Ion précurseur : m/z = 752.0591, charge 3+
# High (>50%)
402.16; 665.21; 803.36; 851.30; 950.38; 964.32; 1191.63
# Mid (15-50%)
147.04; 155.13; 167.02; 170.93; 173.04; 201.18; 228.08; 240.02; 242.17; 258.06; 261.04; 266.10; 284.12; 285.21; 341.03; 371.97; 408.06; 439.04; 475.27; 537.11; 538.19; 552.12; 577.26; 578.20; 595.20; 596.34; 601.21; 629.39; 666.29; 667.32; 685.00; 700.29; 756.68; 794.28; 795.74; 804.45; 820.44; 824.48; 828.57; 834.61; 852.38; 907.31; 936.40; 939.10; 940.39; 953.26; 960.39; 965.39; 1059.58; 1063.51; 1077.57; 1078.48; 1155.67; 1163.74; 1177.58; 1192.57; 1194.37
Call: LEDH(+57.02)LEGIINIFHQYSIR, low / (+57.02)-LEDHLEGIINIFHQYSIR, very low / LE(+57.02)DHLEGIINIFHQYSIR, very low / LED(+57.02)HLEGIINIFHQYSIR, very low
The site of the modification is ambiguous.
Peak labels for the first candidate: y4 538.19 | y5 666.29 | y6 803.36 | y6++ 402.16 | y7 950.38 | y8 1063.51 | y9 1177.58 | y13++ 795.74 | b4 552.12 | b5 665.21 | b6 794.28 | b7 851.30 | b8 964.32 | b9 1077.57 | b10 1191.63 | a8 936.40 | y6 isotope 804.45 | b7 isotope 852.38 | b8 isotope 965.39 | b9 isotope 1078.48 | b10 isotope 1192.57

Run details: Proteins were cut into peptides with trypsin. Tandem mass spectra were obtained by HCD. MS2 resolution: low (0.5 m/z tolerance).